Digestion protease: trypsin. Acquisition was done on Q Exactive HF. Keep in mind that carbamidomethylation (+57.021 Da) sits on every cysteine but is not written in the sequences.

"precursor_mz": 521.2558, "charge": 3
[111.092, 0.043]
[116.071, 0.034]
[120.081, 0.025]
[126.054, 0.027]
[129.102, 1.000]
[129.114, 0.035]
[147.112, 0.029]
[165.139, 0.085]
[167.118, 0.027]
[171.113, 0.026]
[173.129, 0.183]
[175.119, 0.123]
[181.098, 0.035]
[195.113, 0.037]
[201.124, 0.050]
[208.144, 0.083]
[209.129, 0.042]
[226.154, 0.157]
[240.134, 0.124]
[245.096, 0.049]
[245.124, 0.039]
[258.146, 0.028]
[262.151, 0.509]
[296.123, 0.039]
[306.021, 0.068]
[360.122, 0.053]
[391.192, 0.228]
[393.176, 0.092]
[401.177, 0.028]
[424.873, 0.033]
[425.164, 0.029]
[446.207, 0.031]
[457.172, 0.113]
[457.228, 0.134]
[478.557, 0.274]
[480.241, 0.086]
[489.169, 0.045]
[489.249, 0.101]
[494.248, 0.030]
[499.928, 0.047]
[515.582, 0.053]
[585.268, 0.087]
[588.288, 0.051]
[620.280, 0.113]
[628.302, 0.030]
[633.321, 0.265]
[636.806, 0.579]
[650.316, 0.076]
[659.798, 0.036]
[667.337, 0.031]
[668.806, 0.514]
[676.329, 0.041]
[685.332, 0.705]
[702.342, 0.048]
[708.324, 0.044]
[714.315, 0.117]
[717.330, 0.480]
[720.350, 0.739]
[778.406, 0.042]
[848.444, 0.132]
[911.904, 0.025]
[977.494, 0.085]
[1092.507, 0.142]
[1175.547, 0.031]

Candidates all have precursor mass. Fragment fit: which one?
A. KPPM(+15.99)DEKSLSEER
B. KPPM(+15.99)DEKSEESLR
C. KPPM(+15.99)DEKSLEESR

C
How many b and y ions match? 13 for A, 13 for B and 15 for C.

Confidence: 99%
Fragment assignments:
129.114,immonium R
167.118,int PP-CO
173.129,int SL-CO
175.119,y1
195.113,int PP
201.124,int SL
208.144,b2-H2O
209.129,b2-NH3
226.154,b2
240.134,int EK-H2O
245.096,int PM(+15.99)
245.124,y2-NH3
258.146,int EK
262.151,y2
360.122,int PM(+15.99)D
391.192,y3
446.207,y11(3+)
457.172,int PPM(+15.99)D
478.557,y12(3+)
480.241,y8-H2O(2+)
489.249,y8(2+)
515.582,prec-NH3(3+)
585.268,b5
620.280,y10(2+)
633.321,y5
636.806,y11-CH4SO(2+)
650.316,b6-CH4SO
659.798,y11-H2O(2+)
668.806,y11(2+)
685.332,y12-CH4SO(2+)
702.342,y6-H2O
708.324,y12-H2O(2+)
714.315,b6
717.330,y12(2+)
720.350,y6
778.406,b7-CH4SO
848.444,y7
977.494,y8
1092.507,y9
1175.547,y10-CH4SO